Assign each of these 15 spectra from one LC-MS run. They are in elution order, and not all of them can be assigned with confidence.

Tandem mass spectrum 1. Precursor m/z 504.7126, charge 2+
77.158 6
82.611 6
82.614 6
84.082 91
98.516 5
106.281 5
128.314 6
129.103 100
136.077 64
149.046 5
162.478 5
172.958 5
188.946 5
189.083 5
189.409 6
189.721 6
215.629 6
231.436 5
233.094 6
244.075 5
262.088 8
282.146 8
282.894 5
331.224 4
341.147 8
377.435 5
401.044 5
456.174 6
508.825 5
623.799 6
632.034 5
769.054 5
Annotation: 262.088 [b2 +TC[Carbamidomethyl]], 244.075 [b2-18]
Call: TC[Carbamidomethyl]EQAEDR
Reliability: 60%
Observed mass: 1007.411 Da

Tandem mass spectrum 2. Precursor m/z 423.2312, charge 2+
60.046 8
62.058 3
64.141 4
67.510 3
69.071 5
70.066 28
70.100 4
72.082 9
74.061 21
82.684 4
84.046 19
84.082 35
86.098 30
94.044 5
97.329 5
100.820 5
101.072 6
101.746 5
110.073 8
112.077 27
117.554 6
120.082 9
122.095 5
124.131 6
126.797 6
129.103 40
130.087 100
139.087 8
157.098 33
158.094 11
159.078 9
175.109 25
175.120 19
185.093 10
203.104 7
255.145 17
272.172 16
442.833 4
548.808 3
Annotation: 175.120 [y1 +R], 272.172 [y2 +P], 158.094 [y1-17], 255.145 [y2-17], 60.046 [Imm-S], 70.066 [Imm-P], 84.082 [Imm-K-17]
Call: KDDKSPR
Reliability: 85%
Modified residues: none | Calculated mass: 844.4403 Da | Matched intensity: 24% | From protein: E3 ubiquitin-protein ligase ZFP91 (ZFP91, Q96JP5) | Location: 292-298 | Observed mass: 844.448 Da | Residues the ladder does not order: K1-S5

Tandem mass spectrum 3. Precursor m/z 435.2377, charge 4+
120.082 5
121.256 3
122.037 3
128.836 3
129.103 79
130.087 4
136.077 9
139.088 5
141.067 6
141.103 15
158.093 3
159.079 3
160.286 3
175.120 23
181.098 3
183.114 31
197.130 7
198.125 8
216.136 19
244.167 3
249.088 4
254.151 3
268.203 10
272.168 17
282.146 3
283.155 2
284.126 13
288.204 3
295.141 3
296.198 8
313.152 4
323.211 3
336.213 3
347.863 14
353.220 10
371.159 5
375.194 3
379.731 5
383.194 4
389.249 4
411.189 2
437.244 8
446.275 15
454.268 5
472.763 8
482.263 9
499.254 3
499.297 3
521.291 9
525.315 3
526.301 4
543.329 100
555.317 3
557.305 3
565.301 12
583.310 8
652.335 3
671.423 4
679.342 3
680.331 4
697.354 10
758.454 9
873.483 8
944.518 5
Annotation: 175.120 [y1 +R], 671.423 [y5], 336.213 [y5^2], 758.454 [y6 +S], 379.731 [y6^2], 873.483 [y7 +D], 437.244 [y7^2], 158.093 [y1-17]
Call: QHQMQLVDSIVRQR
Reliability: 90%
Modified residues: none | Calculated mass: 1736.9104 Da | Matched intensity: 10% | From protein: Nucleoprotein TPR (TPR, P12270) | Location: 598-611 | Observed mass: 1736.922 Da | Residues the ladder does not order: Q1-V7, I10-Q13

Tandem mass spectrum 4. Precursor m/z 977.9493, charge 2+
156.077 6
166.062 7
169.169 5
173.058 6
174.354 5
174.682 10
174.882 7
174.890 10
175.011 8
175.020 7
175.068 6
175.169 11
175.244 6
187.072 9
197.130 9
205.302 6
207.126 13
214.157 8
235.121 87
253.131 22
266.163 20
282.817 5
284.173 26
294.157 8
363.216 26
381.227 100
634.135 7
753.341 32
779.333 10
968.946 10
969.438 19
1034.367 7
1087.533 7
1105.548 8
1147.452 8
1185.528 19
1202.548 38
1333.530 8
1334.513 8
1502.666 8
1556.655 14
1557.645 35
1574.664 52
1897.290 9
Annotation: 284.173 [y2 +HK], 381.227 [y3 +P], 753.341 [y6 +PC[Carbamidomethyl]D], 1087.533 [b9], 1202.548 [b10 +D], 1574.664 [b13 +PC[Carbamidomethyl]D], 266.163 [y2-18], 363.216 [y3-18], 1185.528 [b10-17], 1556.655 [b13-18], 1557.645 [b13-17], 214.157 [a2], 968.946 [precursor-18^2], 969.438 [precursor-17^2], 187.072 [GE internal], 207.126 [PH-28 internal], 235.121 [PH internal]
Call: QLGELC[Carbamidomethyl]TERDPC[Carbamidomethyl]DPHK
Reliability: 90%
Modified residues: carbamidomethylation on C6 and carbamidomethylation on C12 | Calculated mass: 1953.8673 Da | Matched intensity: 70% | From protein: CCN family member 2 (CCN2, P29279) | Location: 63-78 | Observed mass: 1953.884 Da | Residues the ladder does not order: Q1-R9, P11-D13, H15-K16

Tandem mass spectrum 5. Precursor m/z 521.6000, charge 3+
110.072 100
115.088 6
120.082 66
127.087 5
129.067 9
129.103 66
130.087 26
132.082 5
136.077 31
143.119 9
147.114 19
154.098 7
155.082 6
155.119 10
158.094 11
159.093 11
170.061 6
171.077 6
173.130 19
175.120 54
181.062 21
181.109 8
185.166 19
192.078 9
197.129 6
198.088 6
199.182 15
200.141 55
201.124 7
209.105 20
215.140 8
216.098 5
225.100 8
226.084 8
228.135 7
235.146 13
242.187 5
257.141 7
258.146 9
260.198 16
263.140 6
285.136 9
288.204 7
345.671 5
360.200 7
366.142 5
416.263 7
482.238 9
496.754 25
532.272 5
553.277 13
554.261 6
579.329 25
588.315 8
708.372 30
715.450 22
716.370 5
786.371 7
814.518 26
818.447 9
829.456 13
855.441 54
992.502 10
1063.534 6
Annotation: 175.120 [y1 +R], 288.204 [y2 +I], 416.263 [y3 +Q], 579.329 [y4 +Y], 708.372 [y5 +E], 855.441 [y6 +F], 992.502 [y7 +H], 496.754 [y7^2], 1063.534 [y8 +A], 532.272 [y8^2], 158.094 [y1-17], 225.100 [b2-18], 226.084 [b2-17], 482.238 [b5-18], 553.277 [b6-18], 554.261 [b6-17], 345.671 [b7-18^2], 181.109 [AH-28 internal], 198.088 [NT-18 internal], 209.105 [AH internal], 216.098 [NT internal], 228.135 [GVA internal], 257.141 [HF-28 internal], 258.146 [TGV internal], 285.136 [HF internal], 110.072 [Imm-H], 120.082 [Imm-F], 136.077 [Imm-Y]
Call: QNTGVAHFEYQIR
Reliability: 99%
Modified residues: none | Calculated mass: 1561.7637 Da | Matched intensity: 53% | From protein: Protein jagged-1 (JAG1, P78504) | Location: 172-184 | Observed mass: 1561.778 Da | Residues the ladder does not order: Q1-V5
Apparently also in the isolation window: IVLQIDNAR/2 at m/z 521.31, with 360.200 [y3], 588.315 [y5], 716.370 [y6], 829.456 [y7]

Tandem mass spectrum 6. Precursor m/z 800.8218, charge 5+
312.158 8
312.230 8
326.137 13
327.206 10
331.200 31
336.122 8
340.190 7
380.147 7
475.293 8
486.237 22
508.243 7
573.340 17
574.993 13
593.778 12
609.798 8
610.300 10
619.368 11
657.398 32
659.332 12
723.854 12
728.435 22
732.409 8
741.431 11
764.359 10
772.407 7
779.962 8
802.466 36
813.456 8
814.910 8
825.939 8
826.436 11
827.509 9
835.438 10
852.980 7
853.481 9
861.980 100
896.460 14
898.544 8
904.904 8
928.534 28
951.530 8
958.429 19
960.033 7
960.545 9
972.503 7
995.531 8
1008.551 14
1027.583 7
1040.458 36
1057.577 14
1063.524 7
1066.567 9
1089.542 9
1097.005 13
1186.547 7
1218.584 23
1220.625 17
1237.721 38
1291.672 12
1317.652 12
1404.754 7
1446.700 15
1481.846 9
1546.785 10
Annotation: 331.200 [y3 +PSK], 657.398 [y6 +PTK], 728.435 [y7 +A], 827.509 [y8 +V], 898.544 [y9 +A], 1027.583 [y10 +E], 1237.721 [y12 +PL], 619.368 [y12^2], 1481.846 [y14 +PF], 741.431 [y14^2], 813.456 [y16^2 +GS], 861.980 [y17^2 +P], 574.993 [y17^3], 960.033 [y19^2 +PV], 772.407 [b6], 1089.542 [b9 +GPY], 1218.584 [b10 +E], 609.798 [b10^2], 1317.652 [b11 +V], 659.332 [b11^2], 1446.700 [b12 +E], 723.854 [b12^2], 852.980 [y17-18^2], 951.530 [y19-17^2], 814.910 [b14-18^2], 327.206 [PTK internal], 336.122 [YDG internal], 340.190 [PLE internal], 380.147 [TYD internal], 486.237 [PGSPF internal], 610.300 [b10^2+i], 853.481 [y17-18^2+i]
Call: FLPREEGPYEVEVTYDGVPVPGSPFPLEAVAPTKPSK via the M+1 peak
Reliability: 90%
Modified residues: none | Calculated mass: 3998.0353 Da | Matched intensity: 55% | Observed mass: 3999.073 Da (M+1 peak) | Residues the ladder does not order: F1-E6, G7-Y9, V13-V18, P19-V20, G22-S23, P24-F25, P26-L27, P32-K34, P35-K37

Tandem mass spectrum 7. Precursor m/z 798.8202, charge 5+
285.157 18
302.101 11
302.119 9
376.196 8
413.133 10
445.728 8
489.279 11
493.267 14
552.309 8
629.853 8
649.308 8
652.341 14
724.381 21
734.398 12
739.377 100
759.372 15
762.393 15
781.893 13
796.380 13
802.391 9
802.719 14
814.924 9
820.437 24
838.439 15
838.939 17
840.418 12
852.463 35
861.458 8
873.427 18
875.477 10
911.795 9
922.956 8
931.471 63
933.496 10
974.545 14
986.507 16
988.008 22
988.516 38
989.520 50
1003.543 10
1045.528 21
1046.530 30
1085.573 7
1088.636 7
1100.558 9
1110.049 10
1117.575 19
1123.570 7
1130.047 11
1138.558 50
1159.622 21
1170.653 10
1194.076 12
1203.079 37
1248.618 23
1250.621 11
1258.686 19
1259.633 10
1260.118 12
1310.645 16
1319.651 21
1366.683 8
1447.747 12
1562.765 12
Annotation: 376.196 [y3 +NSR], 489.279 [y4 +L], 652.341 [y5 +Y], 739.377 [y6 +S], 852.463 [y7 +I], 989.520 [y8 +H], 1117.575 [y9 +Q], 1248.618 [y10 +M], 1319.651 [y11 +A], 1447.747 [y12 +K], 724.381 [y12^2], 1562.765 [y13 +D], 781.893 [y13^2], 838.439 [y14^2 +L], 931.471 [y16^2 +GE], 988.008 [y17^2 +L], 1045.528 [y18^2 +D], 1110.049 [y19^2 +E], 1138.558 [y20^2 +G], 759.372 [y20^3], 1203.079 [y21^2 +E], 802.391 [y21^3], 1259.633 [y22^2 +L], 1366.683 [y24^2 +LT], 285.157 [b3 +GVQ], 734.398 [b7], 1046.530 [b10 +PSQ], 1159.622 [b11 +L], 1258.686 [b12 +V], 629.853 [b12^2], 1100.558 [y9-17], 922.956 [y16-17^2], 1130.047 [y20-17^2], 1194.076 [y21-18^2], 1250.621 [y22-18^2], 302.101 [GED internal], 802.719 [y21^3+i], 838.939 [y14^2+i], 988.516 [y17^2+i]
Call: GVQIQAHPSQLVLTLEGEDLGELDKAMQHISYLNSR
Reliability: 99%
Modified residues: none | Calculated mass: 3989.0317 Da | Matched intensity: 75% | From protein: Calsyntenin-1 (CLSTN1, O94985) | Location: 576-611 | Observed mass: 3989.065 Da | Residues the ladder does not order: G1-Q3, I4-H7, P8-Q10, L13-T14, G21-E22, N34-R36

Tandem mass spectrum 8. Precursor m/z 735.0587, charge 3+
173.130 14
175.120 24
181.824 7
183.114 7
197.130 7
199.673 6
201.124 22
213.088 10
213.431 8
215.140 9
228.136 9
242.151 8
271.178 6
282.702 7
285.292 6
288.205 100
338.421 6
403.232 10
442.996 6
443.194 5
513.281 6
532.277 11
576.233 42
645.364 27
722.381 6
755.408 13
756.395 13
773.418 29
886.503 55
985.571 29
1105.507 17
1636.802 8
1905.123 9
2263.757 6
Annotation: 175.120 [y1 +R], 288.205 [y2 +I], 403.232 [y3 +D], 532.277 [y4 +E], 645.364 [y5 +L], 773.418 [y6 +Q], 886.503 [y7 +L], 985.571 [y8 +V], 201.124 [b2 +IS], 1105.507 [b10], 271.178 [y2-17], 755.408 [y6-18], 756.395 [y6-17], 183.114 [b2-18], 173.130 [a2], 213.088 [PD internal], 242.151 [LQ internal], 576.233 [PDFTD internal]
Call: ISLDTPDFTDIVLQLEDIR
Reliability: 99%
Modified residues: none | Calculated mass: 2202.1420 Da | Matched intensity: 80% | From protein: Low-density lipoprotein receptor-related protein 6 (LRP6, O75581) | Location: 342-360 | Observed mass: 2202.154 Da | Residues the ladder does not order: I1-S2, L3-D10

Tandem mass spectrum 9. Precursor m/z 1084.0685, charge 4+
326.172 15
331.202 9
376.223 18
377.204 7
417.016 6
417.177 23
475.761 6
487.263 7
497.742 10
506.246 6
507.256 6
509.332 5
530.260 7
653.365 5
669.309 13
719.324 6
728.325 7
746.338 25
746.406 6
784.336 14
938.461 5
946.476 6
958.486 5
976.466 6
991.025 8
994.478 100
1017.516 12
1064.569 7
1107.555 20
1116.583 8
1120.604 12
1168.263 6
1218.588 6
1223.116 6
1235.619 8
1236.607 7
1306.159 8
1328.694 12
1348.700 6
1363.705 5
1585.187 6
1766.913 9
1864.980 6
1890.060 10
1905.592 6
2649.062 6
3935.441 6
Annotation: 377.204 [y3 +TEK], 506.246 [y4 +E], 669.309 [y5 +Y], 784.336 [y6 +D], 994.478 [y8 +PL], 497.742 [y8^2], 1107.555 [y9 +I], 1235.619 [y10 +Q], 1348.700 [y11 +I], 376.223 [b3 +VLY], 1120.604 [b21^2], 1328.694 [b25^2], 976.466 [y8-18], 1218.588 [y10-17], 326.172 [PLD internal], 417.177 [PFGD internal], 530.260 [PFGDI internal], 719.324 [PLDYET internal]
Call: VLYVGGLAEEVDDKVLHAAFIPFGDITDIQIPLDYETEK
Reliability: 90%
Modified residues: none | Calculated mass: 4332.2093 Da | Matched intensity: 57% | From protein: Peptidyl-prolyl cis-trans isomerase E (PPIE, Q9UNP9) | Location: 7-45 | Observed mass: 4332.245 Da | Residues the ladder does not order: V1-Y3, V4-I21, P22-D25, I26-D28, P32-L33, T37-K39

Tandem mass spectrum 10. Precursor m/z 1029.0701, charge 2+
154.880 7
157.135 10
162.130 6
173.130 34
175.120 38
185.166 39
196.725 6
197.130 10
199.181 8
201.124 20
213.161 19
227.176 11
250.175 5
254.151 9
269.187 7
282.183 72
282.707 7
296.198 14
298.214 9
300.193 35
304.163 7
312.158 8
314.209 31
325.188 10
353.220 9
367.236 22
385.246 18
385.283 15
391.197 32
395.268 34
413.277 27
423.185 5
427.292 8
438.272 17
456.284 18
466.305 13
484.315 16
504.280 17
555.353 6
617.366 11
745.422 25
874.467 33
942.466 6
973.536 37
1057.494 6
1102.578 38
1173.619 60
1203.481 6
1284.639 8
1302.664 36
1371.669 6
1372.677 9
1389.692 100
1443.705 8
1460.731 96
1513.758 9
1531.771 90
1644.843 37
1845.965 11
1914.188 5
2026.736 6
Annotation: 175.120 [y1 +R], 304.163 [y2 +E], 391.197 [y3 +S], 504.280 [y4 +L], 617.366 [y5 +L], 745.422 [y6 +Q], 874.467 [y7 +E], 973.536 [y8 +V], 1102.578 [y9 +E], 1173.619 [y10 +A], 1302.664 [y11 +E], 1389.692 [y12 +S], 1460.731 [y13 +A], 1531.771 [y14 +A], 1644.843 [y15 +L], 213.161 [b2 +IV], 300.193 [b3 +S], 413.277 [b4 +L], 1284.639 [y11-18], 1372.677 [y12-17], 1443.705 [y13-17], 1513.758 [y14-18], 282.183 [b3-18], 395.268 [b4-18], 185.166 [a2], 385.283 [a4], 173.130 [SL-28 internal], 199.181 [LL-28 internal], 201.124 [SL internal], 227.176 [LL internal], 296.198 [SLL-18 internal], 298.214 [LLA internal], 314.209 [SLL internal], 385.246 [SLLA internal]
Call: IVSLLAASEAEVEQLLSER
Reliability: 99%
Modified residues: none | Calculated mass: 2056.1052 Da | Matched intensity: 81% | From protein: Legumain (LGMN, Q99538) | Location: 352-370 | Observed mass: 2056.126 Da | Residues the ladder does not order: I1-V2

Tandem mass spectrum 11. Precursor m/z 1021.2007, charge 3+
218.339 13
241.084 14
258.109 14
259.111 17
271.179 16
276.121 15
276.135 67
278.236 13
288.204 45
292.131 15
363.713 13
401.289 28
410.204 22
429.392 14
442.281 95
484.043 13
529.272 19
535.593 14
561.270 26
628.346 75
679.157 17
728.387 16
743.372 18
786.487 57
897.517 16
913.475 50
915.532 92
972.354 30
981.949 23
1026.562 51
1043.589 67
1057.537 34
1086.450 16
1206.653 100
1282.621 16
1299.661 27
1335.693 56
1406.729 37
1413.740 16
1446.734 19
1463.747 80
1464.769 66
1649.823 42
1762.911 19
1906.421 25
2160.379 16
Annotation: 288.204 [y2 +LR], 401.289 [y3 +L], 786.487 [y7], 915.532 [y8 +E], 1043.589 [y9 +Q], 1206.653 [y10 +Y], 1335.693 [y11 +E], 1406.729 [y12 +A], 1463.747 [y13 +G], 1649.823 [y14 +W], 1762.911 [y15 +I], 276.135 [b2 +FQ], 561.270 [b5 +LGD], 1057.537 [b10], 1299.661 [b12 +LE], 271.179 [y2-17], 897.517 [y8-18], 1026.562 [y9-17], 1446.734 [y13-17], 259.111 [b2-17], 258.109 [QE internal], 292.131 [YQ internal]
Call: FQLGDPTLNALEIWGAEYQESNALLLR
Reliability: 99%
Modified residues: none | Calculated mass: 3060.5557 Da | Matched intensity: 59% | From protein: Phosphoribosylformylglycinamidine synthase (PFAS, O15067) | Location: 542-568 | Observed mass: 3060.580 Da | Residues the ladder does not order: F1-Q2, L3-D5, P6-A10, L11-E12, S21-L24, L26-R27

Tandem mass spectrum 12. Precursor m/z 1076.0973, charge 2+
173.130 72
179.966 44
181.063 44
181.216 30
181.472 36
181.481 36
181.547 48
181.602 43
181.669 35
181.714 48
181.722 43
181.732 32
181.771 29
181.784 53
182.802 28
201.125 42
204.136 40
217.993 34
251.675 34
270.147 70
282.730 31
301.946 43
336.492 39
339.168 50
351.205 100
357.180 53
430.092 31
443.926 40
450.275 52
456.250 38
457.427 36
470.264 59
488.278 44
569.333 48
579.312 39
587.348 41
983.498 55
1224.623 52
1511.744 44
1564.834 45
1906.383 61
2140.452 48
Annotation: 204.136 [y2 +GK], 351.205 [y3 +F], 450.275 [y4 +V], 579.312 [y5 +E], 983.498 [y8 +FQE], 1224.623 [y10 +LQ], 1564.834 [y13 +VQL], 201.125 [b2 +SL], 488.278 [b5 +SSL], 587.348 [b6 +V], 270.147 [b3-18], 357.180 [b4-18], 470.264 [b5-18], 569.333 [b6-18], 173.130 [a2]
Call: SLSSLVVQLLQFQEEVFGK
Reliability: 99%
Modified residues: none | Calculated mass: 2150.1623 Da | Matched intensity: 43% | From protein: SWI/SNF complex subunit SMARCC2 (SMARCC2, Q8TAQ2) | Location: 48-66 | Observed mass: 2150.180 Da | Residues the ladder does not order: S1-L2, S3-L5, V7-L9, L10-Q11, F12-E14, G18-K19

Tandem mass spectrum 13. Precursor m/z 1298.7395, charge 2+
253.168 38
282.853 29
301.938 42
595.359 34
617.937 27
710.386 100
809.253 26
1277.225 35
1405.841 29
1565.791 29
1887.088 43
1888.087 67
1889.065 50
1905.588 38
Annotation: 1887.088 [y17], 595.359 [b5], 710.386 [b6 +D], 253.168 [b2-17], 1888.087 [y17+i]
Call: IRLPDDC[Carbamidomethyl]TIGYIVEALLGVPLIR
Reliability: 60%
Observed mass: 2595.464 Da

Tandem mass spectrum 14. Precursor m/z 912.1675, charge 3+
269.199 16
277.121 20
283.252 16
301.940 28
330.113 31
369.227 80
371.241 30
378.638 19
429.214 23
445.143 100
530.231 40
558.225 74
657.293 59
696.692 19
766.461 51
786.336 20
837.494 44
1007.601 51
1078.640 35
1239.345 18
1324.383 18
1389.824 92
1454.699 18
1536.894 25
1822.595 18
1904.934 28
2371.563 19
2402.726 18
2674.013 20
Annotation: 369.227 [y3 +PPR], 766.461 [y7], 837.494 [y8 +A], 1007.601 [y10 +GL], 1078.640 [y11 +A], 1389.824 [y14 +PTL], 1536.894 [y15 +F], 330.113 [b3 +[Gln->pyro-Glu]-QSM], 445.143 [b4 +D], 558.225 [b5 +L], 657.293 [b6 +V], 786.336 [b7 +E], 530.231 [a5]
Call: [Gln->pyro-Glu]-QSMDLVELVSLFPTLAGLAGLQVPPR
Reliability: 90%
Modified residues: cyclisation to pyroglutamate on the N-terminus | Calculated mass: 2733.4775 Da | Matched intensity: 68% | From protein: Iduronate 2-sulfatase (IDS, P22304) | Location: 396-421 | Observed mass: 2733.481 Da | Residues the ladder does not order: Q1-M3, L8-L11, P13-L15, G17-L18, G20-V23, P24-R26

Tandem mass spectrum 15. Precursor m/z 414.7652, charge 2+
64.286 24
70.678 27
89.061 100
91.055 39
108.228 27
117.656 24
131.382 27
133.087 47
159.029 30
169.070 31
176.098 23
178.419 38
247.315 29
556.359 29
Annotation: 556.359 [y4]
Call: KSGRKPR
Reliability: 60%
Observed mass: 827.516 Da

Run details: Sampled organism(s): Homo sapiens. Conditioned medium collected after 48 h, concentrated and buffer-exchanged, then TCA/acetone precipitated, reduced, alkylated and trypsin digested, with C18 desalting; nanoLC C18 120-min gradient, Q Exactive HF, data-dependent top-20 HCD. Experimental condition: strain: MDA-MB-231; material: conditioned medium (secretome); health: breast cancer; time: 48 h conditioning. The proteins were cleaved with trypsin. Instrument of acquisition: Q Exactive HF.